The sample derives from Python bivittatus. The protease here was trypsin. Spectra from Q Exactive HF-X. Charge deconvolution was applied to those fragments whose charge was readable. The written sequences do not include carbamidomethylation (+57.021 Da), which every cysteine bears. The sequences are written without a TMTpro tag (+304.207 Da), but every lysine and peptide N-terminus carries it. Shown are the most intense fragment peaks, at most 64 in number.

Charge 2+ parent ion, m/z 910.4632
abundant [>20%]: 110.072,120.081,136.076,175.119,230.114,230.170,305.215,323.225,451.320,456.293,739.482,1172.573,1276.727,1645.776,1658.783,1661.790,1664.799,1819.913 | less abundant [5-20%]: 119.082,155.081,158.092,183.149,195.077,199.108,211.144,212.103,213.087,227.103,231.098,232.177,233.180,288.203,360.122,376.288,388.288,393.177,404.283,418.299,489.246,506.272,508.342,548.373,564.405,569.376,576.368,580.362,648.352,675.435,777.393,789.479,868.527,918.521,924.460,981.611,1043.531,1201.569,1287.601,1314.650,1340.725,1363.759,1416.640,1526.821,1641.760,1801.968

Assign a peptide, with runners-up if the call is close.
1. VEDEFYNLPFSR, 0.99

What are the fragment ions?
F immonium at 120.081, Y immonium at 136.076, y(1)-NH3 at 158.092, y(1) at 175.119, cleaved tag at 305.215, a(1) at 376.288, b(1) at 404.283, y(4)-NH3 at 489.246, y(4) at 506.272, b(3) at 648.352, b(4) at 777.393, b(5) at 924.460, y(8) at 1043.531, y(9) at 1172.573, b(7) at 1201.569, y(10) at 1287.601, b(8) at 1314.650, y(11) at 1416.640, prec at 1819.913

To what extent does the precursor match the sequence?
The calculated m/z comes out at 910.4629, for an error of +0.3 ppm.

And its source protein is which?
IgGFc-binding protein-like (LOC103058029, A0A9F5N504), residues 1031 to 1042.

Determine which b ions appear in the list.
b1, b3, b4, b5, b7 and b8.